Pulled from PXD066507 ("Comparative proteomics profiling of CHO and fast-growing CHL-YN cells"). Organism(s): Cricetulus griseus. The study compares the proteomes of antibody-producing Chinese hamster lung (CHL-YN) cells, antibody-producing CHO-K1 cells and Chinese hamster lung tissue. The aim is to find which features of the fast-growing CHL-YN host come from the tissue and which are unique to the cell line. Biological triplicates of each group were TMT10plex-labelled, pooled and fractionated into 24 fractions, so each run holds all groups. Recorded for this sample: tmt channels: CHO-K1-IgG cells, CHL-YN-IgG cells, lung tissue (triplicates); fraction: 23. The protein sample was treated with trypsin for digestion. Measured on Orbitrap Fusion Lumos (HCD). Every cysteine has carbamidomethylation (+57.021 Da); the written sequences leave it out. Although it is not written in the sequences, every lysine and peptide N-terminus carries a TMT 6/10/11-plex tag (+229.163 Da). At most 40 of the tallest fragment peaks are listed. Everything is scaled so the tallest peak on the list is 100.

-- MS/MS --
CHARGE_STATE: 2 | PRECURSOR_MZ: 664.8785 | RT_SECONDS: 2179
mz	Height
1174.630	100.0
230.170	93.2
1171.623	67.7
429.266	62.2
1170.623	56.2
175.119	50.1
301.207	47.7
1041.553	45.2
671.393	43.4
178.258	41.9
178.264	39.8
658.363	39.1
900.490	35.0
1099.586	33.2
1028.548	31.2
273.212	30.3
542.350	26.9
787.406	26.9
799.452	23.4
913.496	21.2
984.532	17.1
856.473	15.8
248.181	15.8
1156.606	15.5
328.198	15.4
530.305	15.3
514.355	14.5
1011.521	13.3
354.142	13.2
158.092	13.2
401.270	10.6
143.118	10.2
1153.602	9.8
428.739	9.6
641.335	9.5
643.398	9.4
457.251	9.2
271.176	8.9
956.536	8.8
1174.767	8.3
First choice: AQLEQGGAGIR
Posterior probability: 99%
Competing matches: nothing close
Molecular formula: C53[13C]4H98N17[15N]O18 | Precursor mass error: +1.0 ppm | Intensity explained: 63% | Residues whose order the peaks leave open: none
Fragment assignments: 158.092 y1-17, 175.119 y1, 230.170 intact tag, 271.176 y2-17, 273.212 a1, 301.207 b1, 328.198 y3-17, 401.270 a2, 429.266 b2, 514.355 a3, 530.305 y6, 542.350 b3, 641.335 y7-17, 643.398 a4, 658.363 y7, 671.393 b4, 787.406 y8, 799.452 b5, 856.473 b6, 900.490 y9, 913.496 b7, 956.536 a8, 984.532 b8, 1011.521 y10-17, 1028.548 y10, 1041.553 b9